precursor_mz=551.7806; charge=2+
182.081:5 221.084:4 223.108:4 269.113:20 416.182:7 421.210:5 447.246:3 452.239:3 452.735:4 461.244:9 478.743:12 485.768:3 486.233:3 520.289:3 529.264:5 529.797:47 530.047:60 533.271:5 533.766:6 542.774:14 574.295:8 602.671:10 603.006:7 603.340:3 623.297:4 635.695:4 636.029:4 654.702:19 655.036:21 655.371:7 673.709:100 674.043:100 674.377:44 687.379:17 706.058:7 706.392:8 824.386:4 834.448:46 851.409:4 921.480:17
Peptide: TRTSQLFSY
Chance of being right: 99%
Elemental formula: C49H75N13O16; Monoisotopic mass: 1101.5455 Da; Error: +1.1 ppm; Explained intensity: 24%; Backbone bonds with an ion: 4 of 8; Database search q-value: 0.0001; From protein: Leucine-rich repeat serine/threonine-protein kinase 2 (LRRK2, Q5S007); Protein's organism: Homo sapiens; Measured neutral mass: 1101.547 Da; Residues whose order the peaks leave open: T1-Q5
Ions assigned: y1+ 182.081, y2+ 269.113, y3+ 416.182, b8-H2O++ 452.239, b8-NH3++ 452.735, b8++ 461.244, y4+ 529.264, precursor-H2O++ 542.774, b5+ 574.295, b6+ 687.379, b7+ 834.448, b8+ 921.480

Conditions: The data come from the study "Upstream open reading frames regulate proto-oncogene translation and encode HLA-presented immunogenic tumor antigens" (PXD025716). The specimen is from Homo sapiens. Take into account that no protease digestion was applied to these peptides. Fragmentation type: CID.